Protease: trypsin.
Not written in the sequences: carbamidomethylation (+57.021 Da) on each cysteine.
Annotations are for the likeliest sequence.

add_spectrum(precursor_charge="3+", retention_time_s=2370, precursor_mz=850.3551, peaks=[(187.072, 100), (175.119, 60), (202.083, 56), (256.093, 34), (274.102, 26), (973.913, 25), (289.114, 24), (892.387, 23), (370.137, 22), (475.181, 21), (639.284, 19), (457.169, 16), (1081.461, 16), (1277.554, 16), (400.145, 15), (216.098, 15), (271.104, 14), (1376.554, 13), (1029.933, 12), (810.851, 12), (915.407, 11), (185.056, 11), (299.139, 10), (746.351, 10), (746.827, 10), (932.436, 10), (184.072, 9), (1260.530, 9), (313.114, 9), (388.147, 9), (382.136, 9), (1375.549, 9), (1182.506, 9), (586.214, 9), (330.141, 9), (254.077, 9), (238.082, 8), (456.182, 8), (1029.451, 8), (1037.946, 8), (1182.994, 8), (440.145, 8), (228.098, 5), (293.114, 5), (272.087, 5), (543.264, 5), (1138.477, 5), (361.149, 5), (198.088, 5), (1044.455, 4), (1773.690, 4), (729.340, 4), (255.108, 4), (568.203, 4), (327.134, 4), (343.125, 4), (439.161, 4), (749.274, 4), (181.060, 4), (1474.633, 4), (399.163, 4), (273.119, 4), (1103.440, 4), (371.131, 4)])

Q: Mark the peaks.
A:
m/z 175.119: y_1 +R
m/z 932.436: y_7
m/z 1277.554: y_10 +SEE
m/z 639.284: y_10(2+)
m/z 810.851: y_13(2+) +EVD
m/z 892.387: y_14(2+) +Y
m/z 973.913: y_15(2+) +Y
m/z 1037.946: y_16(2+) +Q
m/z 1081.461: y_17(2+) +S
m/z 1138.477: y_18(2+) +N
m/z 187.072: b_2 +DA
m/z 274.102: b_3 +S
m/z 388.147: b_4 +N
m/z 475.181: b_5 +S
m/z 273.119: y_2-NH3
m/z 543.264: y_4-NH3
m/z 729.340: y_5-NH3
m/z 915.407: y_7-NH3
m/z 1044.455: y_8-NH3
m/z 1260.530: y_10-NH3
m/z 1375.549: y_11-NH3
m/z 1474.633: y_12-NH3
m/z 256.093: b_3-H2O
m/z 370.137: b_4-H2O
m/z 457.169: b_5-H2O
m/z 586.214: b_6-NH3
m/z 749.274: b_7-NH3
m/z 184.072: int. SN-H2O
m/z 198.088: int. SQ-H2O
m/z 202.083: int. SN
m/z 216.098: int. SQ
m/z 271.104: int. SNS-H2O
m/z 289.114: int. SNS
m/z 293.114: int. YE
m/z 299.139: int. YY-CO
m/z 327.134: int. YY
m/z 330.141: int. NSQ
m/z 1376.554: y_11-NH3 isotope

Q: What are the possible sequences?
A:
#1 DASNSQYYEVDSEEGEWNRDR (99%)

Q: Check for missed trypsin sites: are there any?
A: Yes, 1; the enzyme did not cut after R19.